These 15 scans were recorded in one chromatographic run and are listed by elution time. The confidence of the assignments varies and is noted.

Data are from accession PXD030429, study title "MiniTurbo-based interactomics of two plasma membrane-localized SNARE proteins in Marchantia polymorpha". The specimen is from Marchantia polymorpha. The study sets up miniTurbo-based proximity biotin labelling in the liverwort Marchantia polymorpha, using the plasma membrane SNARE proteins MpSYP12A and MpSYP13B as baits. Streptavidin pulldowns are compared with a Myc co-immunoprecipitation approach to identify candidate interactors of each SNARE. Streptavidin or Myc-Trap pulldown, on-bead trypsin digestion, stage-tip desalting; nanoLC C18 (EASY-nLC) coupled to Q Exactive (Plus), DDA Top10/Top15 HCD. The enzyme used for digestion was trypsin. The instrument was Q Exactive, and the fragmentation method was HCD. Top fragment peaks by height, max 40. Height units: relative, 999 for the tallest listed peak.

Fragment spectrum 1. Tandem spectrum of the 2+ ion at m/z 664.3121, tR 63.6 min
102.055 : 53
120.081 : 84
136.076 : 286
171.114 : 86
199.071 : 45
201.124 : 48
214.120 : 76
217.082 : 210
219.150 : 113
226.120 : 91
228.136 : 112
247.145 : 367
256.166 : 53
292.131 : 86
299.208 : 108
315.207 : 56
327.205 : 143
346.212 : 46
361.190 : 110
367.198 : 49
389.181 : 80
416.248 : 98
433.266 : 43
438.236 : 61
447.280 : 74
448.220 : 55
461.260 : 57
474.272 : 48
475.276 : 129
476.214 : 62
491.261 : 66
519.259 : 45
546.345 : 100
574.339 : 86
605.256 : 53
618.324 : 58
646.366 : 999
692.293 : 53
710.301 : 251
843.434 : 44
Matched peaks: 710.301: y7, 171.114: b2 +VA, 519.259: b5 +YQG, 618.324: b6 +V, 843.434: b9 +PGA, 217.082: y2-H2O, 692.293: y7-H2O, 491.261: a5, 226.120: internal-PGA, 292.131: internal-GAY, 389.181: internal-PGAY, 448.220: internal-YQGV, 476.214: internal-PGAYS, 605.256: internal-PGAYSE, 102.055: imm E, 136.076: imm Y
Peptide call: VAYQGVPGAYSES (confidence 0.85) or none of these (confidence 0.15)
Precursor mass error: +0.3 ppm | Share of listed intensity explained: 34% | Cleavages seen: 4 of 12 | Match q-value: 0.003 | Protein: Arogenate dehydratase (AXG93_4010s1270, A0A176VH86) | Protein positions: 140-152 | Precursor neutral mass: 1326.610 Da | Cleavage: one end was not made by the enzyme

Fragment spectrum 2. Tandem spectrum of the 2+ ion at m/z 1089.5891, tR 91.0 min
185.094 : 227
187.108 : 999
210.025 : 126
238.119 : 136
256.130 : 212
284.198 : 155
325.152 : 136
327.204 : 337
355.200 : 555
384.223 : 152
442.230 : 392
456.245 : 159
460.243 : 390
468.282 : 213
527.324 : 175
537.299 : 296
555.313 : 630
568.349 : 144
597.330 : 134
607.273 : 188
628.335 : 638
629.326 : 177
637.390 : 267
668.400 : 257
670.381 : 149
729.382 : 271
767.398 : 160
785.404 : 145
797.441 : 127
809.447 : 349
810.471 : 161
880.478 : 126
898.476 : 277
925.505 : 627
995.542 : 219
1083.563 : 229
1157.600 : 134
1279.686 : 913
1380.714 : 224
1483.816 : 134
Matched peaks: 460.243: y4, 628.335: y6 +PA, 729.382: y7 +T, 925.505: y9 +PV, 1083.563: y11 +SA, 1279.686: y13 +PV, 1380.714: y14 +T, 456.245: b5, 555.313: b6 +V, 668.400: b7 +I, 797.441: b8 +E, 898.476: b9 +T, 995.542: b10 +P, 442.230: y4-H2O, 537.299: b6-H2O, 880.478: b9-H2O, 185.094: internal-SP, 187.108: internal-VS, 238.119: internal-PSA-H2O, 256.130: internal-PSA, 284.198: internal-AVI, 355.200: internal-PSAV, 468.282: internal-PSAVI
Peptide call: ISPSAVIETPVSAPVTPAPESK with an M+1 precursor (confidence 0.99)
Share of listed intensity explained: 73% | Cleavages seen: 11 of 21 | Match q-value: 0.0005 | Precursor neutral mass: 2177.164 Da (M+1 peak)

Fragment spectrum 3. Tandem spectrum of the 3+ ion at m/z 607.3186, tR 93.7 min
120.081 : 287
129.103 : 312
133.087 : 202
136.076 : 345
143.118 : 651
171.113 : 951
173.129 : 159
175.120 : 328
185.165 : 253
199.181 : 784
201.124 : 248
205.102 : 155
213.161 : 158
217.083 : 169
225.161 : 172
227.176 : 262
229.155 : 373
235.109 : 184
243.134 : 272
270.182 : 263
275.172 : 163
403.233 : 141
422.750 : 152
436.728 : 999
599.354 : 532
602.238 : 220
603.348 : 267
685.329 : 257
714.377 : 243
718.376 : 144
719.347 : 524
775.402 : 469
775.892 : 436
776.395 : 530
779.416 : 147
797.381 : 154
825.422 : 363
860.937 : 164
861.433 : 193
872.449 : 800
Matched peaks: 275.172: y3 +GAK, 403.233: y4 +Q, 599.354: y6 +PV, 714.377: y7 +D, 719.347: y14++, 775.892: y15++ +L, 825.422: y16++ +V, 860.937: y17++ +A, 171.113: b2 +VA, 270.182: b3 +V, 129.103: y1-H2O, 201.124: y2-NH3, 143.118: a2, 776.395: y15++ M+1, 861.433: y17++ M+1
Peptide call: VAVLSTGDELVDPVQGAK and a sodium ion in place of a proton (+21.982 Da), position not fixed by the fragments (confidence 0.40) or none of these (confidence 0.60)
Precursor neutral mass: 1818.934 Da

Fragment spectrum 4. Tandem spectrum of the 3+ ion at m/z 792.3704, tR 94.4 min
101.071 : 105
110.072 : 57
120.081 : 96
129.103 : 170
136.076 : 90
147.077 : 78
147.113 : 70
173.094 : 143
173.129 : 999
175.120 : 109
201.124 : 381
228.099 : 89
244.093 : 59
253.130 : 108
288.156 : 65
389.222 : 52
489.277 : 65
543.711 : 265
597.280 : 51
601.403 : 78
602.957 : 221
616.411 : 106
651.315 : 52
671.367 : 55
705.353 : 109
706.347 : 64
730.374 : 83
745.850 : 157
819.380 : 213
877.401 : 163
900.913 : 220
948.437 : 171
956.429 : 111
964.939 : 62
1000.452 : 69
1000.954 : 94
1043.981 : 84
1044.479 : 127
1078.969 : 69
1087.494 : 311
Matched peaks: 175.120: y1 +R, 489.277: y4 +SQV, 705.353: y6 +SE, 877.401: y8 +GD, 948.437: y9 +A, 745.850: y14++, 819.380: y15++ +F, 900.913: y16++ +Y, 964.939: y17++ +Q, 1000.452: y18++ +A, 1043.981: y19++ +S, 1087.494: y20++ +S, 201.124: b2 +SI, 288.156: b3 +S, 651.315: y12-NH3++, 956.429: y17-NH3++, 1078.969: y20-NH3++, 173.129: a2, 244.093: internal-DQ, 101.071: imm Q, 120.081: imm F, 136.076: imm Y, 1000.954: y18++ M+1, 1044.479: y19++ M+1
Peptide call: SISSAQYFGDQNKAGDSESQVR with an M+1 precursor (confidence 0.99)
Share of listed intensity explained: 70% | Cleavages seen: 12 of 21 | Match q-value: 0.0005 | Precursor neutral mass: 2374.089 Da (M+1 peak)

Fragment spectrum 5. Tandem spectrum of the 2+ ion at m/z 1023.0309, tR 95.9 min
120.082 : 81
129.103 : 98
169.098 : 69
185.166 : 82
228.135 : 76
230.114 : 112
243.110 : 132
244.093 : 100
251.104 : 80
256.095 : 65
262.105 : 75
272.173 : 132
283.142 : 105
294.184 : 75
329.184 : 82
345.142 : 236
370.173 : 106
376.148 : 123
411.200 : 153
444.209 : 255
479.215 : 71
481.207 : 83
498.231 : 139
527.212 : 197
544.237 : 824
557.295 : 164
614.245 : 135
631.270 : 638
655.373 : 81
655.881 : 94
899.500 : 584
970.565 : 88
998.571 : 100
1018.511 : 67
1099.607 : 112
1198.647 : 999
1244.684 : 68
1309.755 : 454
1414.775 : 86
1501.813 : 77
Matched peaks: 262.105: y2 +QD, 376.148: y3 +N, 544.237: y5 +PA, 631.270: y6 +S, 251.104: b2 +SY, 479.215: b4 +VE, 1018.511: b9, 1244.684: b11 +IL, 1414.775: b13 +AV, 1501.813: b14 +S, 244.093: y2-H2O, 527.212: y5-NH3, 614.245: y6-NH3, 557.295: b10-H2O++, 283.142: internal-PAN, 370.173: internal-SPAN, 411.200: internal-PANQ
Peptide call: SYVEKPNSIILAVSPANQD (confidence 0.90)
Precursor mass error: -0.2 ppm | Share of listed intensity explained: 42% | Cleavages seen: 8 of 18 | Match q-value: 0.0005 | Precursor neutral mass: 2044.047 Da | Cleavage: one end was not made by the enzyme

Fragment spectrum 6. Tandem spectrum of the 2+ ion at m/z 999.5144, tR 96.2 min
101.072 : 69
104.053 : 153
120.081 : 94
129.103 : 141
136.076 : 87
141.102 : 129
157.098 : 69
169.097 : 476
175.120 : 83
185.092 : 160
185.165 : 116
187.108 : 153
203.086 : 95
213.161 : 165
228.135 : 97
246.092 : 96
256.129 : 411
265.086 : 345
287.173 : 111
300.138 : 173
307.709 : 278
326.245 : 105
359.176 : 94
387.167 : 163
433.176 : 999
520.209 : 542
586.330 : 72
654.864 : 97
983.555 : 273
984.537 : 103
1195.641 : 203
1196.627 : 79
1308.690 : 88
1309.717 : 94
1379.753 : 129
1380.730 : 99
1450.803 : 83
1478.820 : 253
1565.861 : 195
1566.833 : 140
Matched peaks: 265.086: y2 +MD, 433.176: y4 +PA, 520.209: y5 +S, 213.161: b2 +IV, 326.245: b3 +L, 983.555: b9, 1195.641: b11 +PD, 654.864: b12++ +L, 1379.753: b13 +A, 1478.820: b14 +V, 1565.861: b15 +S, 185.165: a2, 141.102: internal-PA-CO, 157.098: internal-SP-CO, 169.097: internal-PA, 185.092: internal-SP, 187.108: internal-VS, 203.086: internal-AM, 256.129: internal-SPA, 300.138: internal-PAM, 104.053: imm M
Peptide call: IVLVSAREDPDLAVSPAMD (confidence 0.99)
Precursor mass error: +0.2 ppm | Share of listed intensity explained: 72% | Cleavages seen: 9 of 18 | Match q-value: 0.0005 | Precursor neutral mass: 1997.014 Da | Cleavage: one end was not made by the enzyme

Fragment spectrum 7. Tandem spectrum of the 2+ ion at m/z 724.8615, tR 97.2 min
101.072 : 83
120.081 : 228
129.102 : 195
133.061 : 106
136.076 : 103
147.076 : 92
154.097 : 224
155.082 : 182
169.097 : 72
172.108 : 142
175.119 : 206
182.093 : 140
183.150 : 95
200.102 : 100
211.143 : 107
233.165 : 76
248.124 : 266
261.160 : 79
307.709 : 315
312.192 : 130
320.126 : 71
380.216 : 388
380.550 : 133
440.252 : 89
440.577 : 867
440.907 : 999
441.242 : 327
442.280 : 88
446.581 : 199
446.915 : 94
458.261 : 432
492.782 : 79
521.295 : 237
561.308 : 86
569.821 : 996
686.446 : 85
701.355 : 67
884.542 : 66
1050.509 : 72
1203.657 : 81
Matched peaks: 701.355: y6, 1050.509: y8 +WY, 129.102: y1-H2O, 136.076: imm Y
Peptide call: PTSIWYGEDRPK (confidence 0.50) or LPRSMMGNSDLAR with an M+1 precursor (confidence 0.05) or none of these (confidence 0.45)
More than one peptide fits the precursor and some of the fragments.
Precursor neutral mass: 1447.708 Da

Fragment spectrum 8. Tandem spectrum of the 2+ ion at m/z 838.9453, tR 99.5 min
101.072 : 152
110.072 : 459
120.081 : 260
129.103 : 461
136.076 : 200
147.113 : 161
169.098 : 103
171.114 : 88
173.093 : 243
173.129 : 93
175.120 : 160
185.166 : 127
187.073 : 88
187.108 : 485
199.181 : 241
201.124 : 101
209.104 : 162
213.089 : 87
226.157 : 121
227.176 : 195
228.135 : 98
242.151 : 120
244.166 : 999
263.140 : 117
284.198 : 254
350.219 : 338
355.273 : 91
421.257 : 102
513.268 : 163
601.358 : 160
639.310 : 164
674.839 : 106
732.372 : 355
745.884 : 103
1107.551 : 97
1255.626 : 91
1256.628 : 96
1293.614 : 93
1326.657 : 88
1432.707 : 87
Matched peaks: 147.113: y1 +K, 244.166: y2 +P, 513.268: y5 +GPD, 1255.626: y11, 732.372: y13++ +HA, 350.219: b3 +IVH, 421.257: b4 +A, 129.103: y1-H2O, 226.157: y2-H2O, 185.166: a2, 284.198: internal-LLG, 101.072: imm Q, 110.072: imm H, 1256.628: y11 M+1
Peptide call: IVHAC[Carbamidomethyl]IQDLLGPDPK with an M+1 precursor (confidence 0.90)
Share of listed intensity explained: 50% | Cleavages seen: 6 of 14 | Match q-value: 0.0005 | Protein: MI domain-containing protein (AXG93_960s1220, A0A176VG49) | Protein positions: 391-405 | Precursor neutral mass: 1675.876 Da (M+1 peak)

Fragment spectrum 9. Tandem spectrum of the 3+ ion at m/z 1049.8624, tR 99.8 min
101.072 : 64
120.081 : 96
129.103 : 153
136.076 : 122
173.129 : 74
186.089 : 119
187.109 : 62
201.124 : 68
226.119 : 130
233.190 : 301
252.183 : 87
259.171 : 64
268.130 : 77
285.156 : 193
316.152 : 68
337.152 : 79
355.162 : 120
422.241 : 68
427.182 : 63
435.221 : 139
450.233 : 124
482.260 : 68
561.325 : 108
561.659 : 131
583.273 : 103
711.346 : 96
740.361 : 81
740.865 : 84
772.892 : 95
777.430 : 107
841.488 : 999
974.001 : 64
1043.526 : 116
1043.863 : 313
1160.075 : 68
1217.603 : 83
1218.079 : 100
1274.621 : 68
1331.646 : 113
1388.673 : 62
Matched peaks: 435.221: y4, 974.001: y17++, 1160.075: y21++, 1217.603: y22++ +D, 1331.646: y24++ +DL, 186.089: b2 +QG, 285.156: b3 +V, 129.103: y1-H2O, 268.130: b3-NH3, 355.162: b4-NH3, 583.273: b6-NH3, 101.072: a1, 1043.526: parent-H2O+++, 1043.863: parent-NH3+++, 316.152: internal-SLD
Peptide call: QGVSLDLDDGSLASEDQKEKLQEIISNSK with an M+1 precursor (confidence 0.90)
Share of listed intensity explained: 35% | Cleavages seen: 7 of 28 | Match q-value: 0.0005 | Precursor neutral mass: 3146.565 Da (M+1 peak)

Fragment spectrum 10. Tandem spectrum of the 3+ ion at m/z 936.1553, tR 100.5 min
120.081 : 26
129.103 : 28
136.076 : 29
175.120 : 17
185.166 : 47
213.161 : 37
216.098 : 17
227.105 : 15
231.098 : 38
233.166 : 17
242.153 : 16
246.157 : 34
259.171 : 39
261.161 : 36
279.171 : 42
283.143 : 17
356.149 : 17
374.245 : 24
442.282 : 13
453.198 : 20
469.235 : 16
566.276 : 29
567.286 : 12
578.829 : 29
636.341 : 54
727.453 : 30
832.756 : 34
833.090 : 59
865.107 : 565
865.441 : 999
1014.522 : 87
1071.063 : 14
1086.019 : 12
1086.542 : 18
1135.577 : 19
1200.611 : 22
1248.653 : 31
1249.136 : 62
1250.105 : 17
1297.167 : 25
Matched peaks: 175.120: y1 +R, 246.157: y2 +A, 578.829: y10++, 636.341: y11++ +D, 1014.522: y18++, 1071.063: y19++ +L, 1135.577: y20++ +E, 832.756: y22+++ +PE, 1297.167: y23++ +P, 865.107: y23+++, 213.161: b2 +VL, 185.166: a2, 833.090: y22+++ M+1, 865.441: y23+++ M+1
Peptide call: VLPPEELPLC[Carbamidomethyl]ALSDDRVVEIQGEAR with an M+1 precursor (confidence 0.90)
Share of listed intensity explained: 76% | Cleavages seen: 9 of 24 | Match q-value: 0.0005 | Precursor neutral mass: 2805.444 Da (M+1 peak)

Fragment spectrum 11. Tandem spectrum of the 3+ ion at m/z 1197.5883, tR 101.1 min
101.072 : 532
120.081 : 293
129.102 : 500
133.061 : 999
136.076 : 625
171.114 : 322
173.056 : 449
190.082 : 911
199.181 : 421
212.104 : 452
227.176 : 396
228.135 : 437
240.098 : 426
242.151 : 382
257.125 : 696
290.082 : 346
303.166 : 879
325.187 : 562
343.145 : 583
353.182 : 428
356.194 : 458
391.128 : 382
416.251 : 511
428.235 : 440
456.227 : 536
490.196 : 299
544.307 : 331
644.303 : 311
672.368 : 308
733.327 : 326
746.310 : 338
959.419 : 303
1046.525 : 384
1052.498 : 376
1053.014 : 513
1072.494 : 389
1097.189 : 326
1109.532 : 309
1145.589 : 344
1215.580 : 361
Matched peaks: 133.061: y1 +N, 190.082: y2 +G, 303.166: y3 +L, 416.251: y4 +L, 544.307: y5 +Q, 672.368: y6 +Q, 343.145: b3 +MPN, 456.227: b4 +I, 733.327: b6 +YN, 1046.525: b9 +SLI, 1145.589: b10 +V, 1052.498: b19++, 1215.580: b22++ +INV, 173.056: y2-NH3, 428.235: a4, 171.114: internal-LG, 199.181: internal-LI-CO, 212.104: internal-PN, 227.176: internal-LI, 228.135: internal-NI, 242.151: internal-QL, 257.125: internal-QQ, 290.082: internal-C[Carbamidomethyl]E, 325.187: internal-PNI, 356.194: internal-VQQ, 391.128: internal-TC[Carbamidomethyl]E, 490.196: internal-VTC[Carbamidomethyl]E, 101.072: imm Q, 136.076: imm Y
Peptide call: MPNIYNSLIVKDQNSAGEEINVTC[Carbamidomethyl]EVQQLLGN (confidence 0.90)
Precursor mass error: +1.1 ppm | Share of listed intensity explained: 77% | Cleavages seen: 13 of 31 | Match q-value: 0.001 | Protein: ATP synthase subunit beta, chloroplastic (atpB, P06284) | Protein positions: 38-69 | Precursor neutral mass: 3589.743 Da | Cleavage: one end was not made by the enzyme

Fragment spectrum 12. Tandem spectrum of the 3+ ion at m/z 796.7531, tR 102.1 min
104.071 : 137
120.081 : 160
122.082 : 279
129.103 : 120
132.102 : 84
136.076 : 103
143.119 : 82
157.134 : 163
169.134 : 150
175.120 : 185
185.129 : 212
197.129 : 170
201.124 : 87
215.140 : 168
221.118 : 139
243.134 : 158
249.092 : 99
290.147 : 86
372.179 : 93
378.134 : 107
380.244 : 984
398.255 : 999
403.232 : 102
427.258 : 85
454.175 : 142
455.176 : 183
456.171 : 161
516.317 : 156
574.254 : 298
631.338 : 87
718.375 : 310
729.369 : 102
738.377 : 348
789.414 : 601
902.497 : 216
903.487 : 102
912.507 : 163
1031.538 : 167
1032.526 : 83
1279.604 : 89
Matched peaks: 175.120: y1 +R, 290.147: y2 +D, 403.232: y3 +L, 516.317: y4 +L, 631.338: y5 +D, 718.375: y6 +S, 789.414: y7 +A, 902.497: y8 +I, 1031.538: y9 +E, 738.377: y13++, 185.129: b2 +AL, 427.258: b4 +LE, 912.507: b9, 729.369: y13-H2O++, 157.134: a2, 372.179: internal-LEE, 378.134: internal-TM[Oxidation]E, 574.254: internal-PVTM[Oxidation]E
Peptide call: ALLEELSGVPVTM[Oxidation]EIASDLLDR with an M+1 precursor (confidence 0.99)
Share of listed intensity explained: 43% | Cleavages seen: 12 of 21 | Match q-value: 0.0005 | Protein: glutamine--fructose-6-phosphate transaminase (isomerizing) (AXG93_1587s1310, A0A176WP27) | Protein positions: 397-418 | Precursor neutral mass: 2387.237 Da (M+1 peak)

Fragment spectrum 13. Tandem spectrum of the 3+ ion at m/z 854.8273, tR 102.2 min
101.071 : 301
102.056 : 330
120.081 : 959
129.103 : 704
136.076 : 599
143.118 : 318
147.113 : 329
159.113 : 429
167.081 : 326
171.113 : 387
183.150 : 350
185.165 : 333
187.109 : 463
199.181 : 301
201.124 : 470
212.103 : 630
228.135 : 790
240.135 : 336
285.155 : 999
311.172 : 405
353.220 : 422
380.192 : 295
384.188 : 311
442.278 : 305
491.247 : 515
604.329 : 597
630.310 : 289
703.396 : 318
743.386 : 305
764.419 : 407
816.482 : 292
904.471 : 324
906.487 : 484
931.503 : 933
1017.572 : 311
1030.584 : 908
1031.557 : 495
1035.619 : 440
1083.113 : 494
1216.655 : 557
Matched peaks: 147.113: y1 +K, 491.247: y4 +NTE, 604.329: y5 +I, 703.396: y6 +V, 816.482: y7 +L, 931.503: y8 +D, 1030.584: y9 +V, 1216.655: y11 +SV, 764.419: y14++ +PN[Deamidated]V, 1083.113: y20++, 228.135: b2 +LN, 285.155: b3 +G, 1035.619: b10, 129.103: y1-H2O, 904.471: y17-NH3++, 143.118: internal-GI-CO, 159.113: internal-VS-CO, 171.113: internal-GI, 187.109: internal-VS, 102.056: imm E
Peptide call: LNGIALRVPTPN[Deamidated]VSVVDLVINTEK (confidence 0.80) or LNGIALRVPTPNVSVVDLVINTEK with an M+1 precursor (confidence 0.10)
A deamidated peptide is hard to tell from a heavier isotope of the unmodified one.
Protein: Glyceraldehyde-3-phosphate dehydrogenase (AXG93_812s1060, A0A176VZ06) | Protein positions: 320-343 | Precursor neutral mass: 2561.460 Da

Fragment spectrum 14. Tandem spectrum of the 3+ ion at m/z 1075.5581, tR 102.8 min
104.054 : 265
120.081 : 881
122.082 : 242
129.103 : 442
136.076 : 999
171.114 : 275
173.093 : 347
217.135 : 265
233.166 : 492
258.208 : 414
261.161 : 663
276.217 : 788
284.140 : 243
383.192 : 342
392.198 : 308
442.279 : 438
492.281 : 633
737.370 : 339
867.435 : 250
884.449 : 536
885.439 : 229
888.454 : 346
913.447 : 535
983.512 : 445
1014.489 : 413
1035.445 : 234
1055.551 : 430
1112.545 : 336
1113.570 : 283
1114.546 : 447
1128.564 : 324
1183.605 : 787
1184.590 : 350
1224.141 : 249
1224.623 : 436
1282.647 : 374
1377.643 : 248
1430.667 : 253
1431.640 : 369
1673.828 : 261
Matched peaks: 913.447: y7, 1014.489: y8 +T, 1377.643: y11 +SYI, 1055.551: y19++, 1114.546: b10, 888.454: b17++, 129.103: y1-H2O, 1430.667: y12-H2O, 392.198: b7-NH3++, 104.054: imm M, 120.081: imm F, 136.076: imm Y
Peptide call: INAKEPFNAEPPPSALVASYITPIDMFYK with an M+1 precursor (confidence 0.60) or none of these (confidence 0.40)
Precursor neutral mass: 3223.652 Da (M+1 peak)

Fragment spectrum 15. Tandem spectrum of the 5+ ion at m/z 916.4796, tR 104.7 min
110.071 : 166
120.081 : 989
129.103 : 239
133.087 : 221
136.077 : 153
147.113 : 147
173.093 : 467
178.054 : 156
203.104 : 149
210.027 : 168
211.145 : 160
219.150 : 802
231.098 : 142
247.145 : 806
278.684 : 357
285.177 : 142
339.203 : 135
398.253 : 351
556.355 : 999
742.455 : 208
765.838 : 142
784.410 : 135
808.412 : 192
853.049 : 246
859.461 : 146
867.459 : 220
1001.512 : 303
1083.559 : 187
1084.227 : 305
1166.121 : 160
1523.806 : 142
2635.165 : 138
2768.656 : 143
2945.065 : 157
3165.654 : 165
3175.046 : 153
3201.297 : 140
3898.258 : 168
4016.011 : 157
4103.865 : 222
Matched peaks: 147.113: y1 +K, 556.355: y5, 278.684: y5++, 219.150: y6+++ +V, 742.455: y7 +S, 247.145: b2 +FV, 1001.512: b17++, 1166.121: b20++ +SEL, 129.103: y1-H2O, 867.459: b8-H2O, 203.104: internal-TE-CO, 211.145: internal-PI, 231.098: internal-TE, 339.203: internal-PIQ, 120.081: imm F
Peptide call: FVAPIQQTEDIFEEILKSELEGEFRPTC[Carbamidomethyl]IVSDLSVPGVRK with an M+2 precursor (confidence 0.55) or none of these (confidence 0.45)
Precursor neutral mass: 4577.362 Da (M+2 peak)